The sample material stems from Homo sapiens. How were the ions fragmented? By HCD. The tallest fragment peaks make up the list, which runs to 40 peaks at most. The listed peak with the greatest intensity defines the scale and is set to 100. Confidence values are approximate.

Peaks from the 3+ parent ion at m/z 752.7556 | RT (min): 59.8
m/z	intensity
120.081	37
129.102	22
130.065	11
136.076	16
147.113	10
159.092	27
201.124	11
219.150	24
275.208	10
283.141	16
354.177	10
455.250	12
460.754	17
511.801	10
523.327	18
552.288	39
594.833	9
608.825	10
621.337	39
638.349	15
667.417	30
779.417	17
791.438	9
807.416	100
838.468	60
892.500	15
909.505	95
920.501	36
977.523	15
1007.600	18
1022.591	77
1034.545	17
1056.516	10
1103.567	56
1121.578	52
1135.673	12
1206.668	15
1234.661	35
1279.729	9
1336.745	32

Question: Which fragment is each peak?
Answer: y(1) = 147.113, y(2) = 275.208, y(4) = 523.327, y(5) = 638.349, y(7) = 838.468, y(8) = 909.505, y(9) = 1022.591, y(9)++ = 511.801, y(10) = 1135.673, y(12) = 1279.729, y(13) = 1336.745, b(5) = 621.337, b(6) = 807.416, b(7) = 920.501, b(7)++ = 460.754, b(8) = 977.523, b(9) = 1034.545, b(10) = 1121.578, b(11) = 1234.661, y(1)-H2O = 129.102, b(10)-H2O = 1103.567, b(10)-H2O++ = 552.288, b(11)-H2O++ = 608.825, a(6) = 779.417, a(7) = 892.500, a(11) = 1206.668, int(SI) = 201.124, immonium F = 120.081, immonium Y = 136.076, immonium W = 159.092

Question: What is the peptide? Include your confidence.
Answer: RLYSTWIGGSILASLDTFKK
Confidence: 99%
Not ruled out: -

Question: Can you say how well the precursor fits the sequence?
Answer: The calculated value is m/z 752.7511, and the resulting error is +6.0 ppm.

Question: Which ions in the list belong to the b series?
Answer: b5, b6, b7, b8, b9, b10 and b11.

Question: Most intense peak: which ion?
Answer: mz=807.416; ion=b(6); description=the first 6 residues (RLYSTW), charge 1+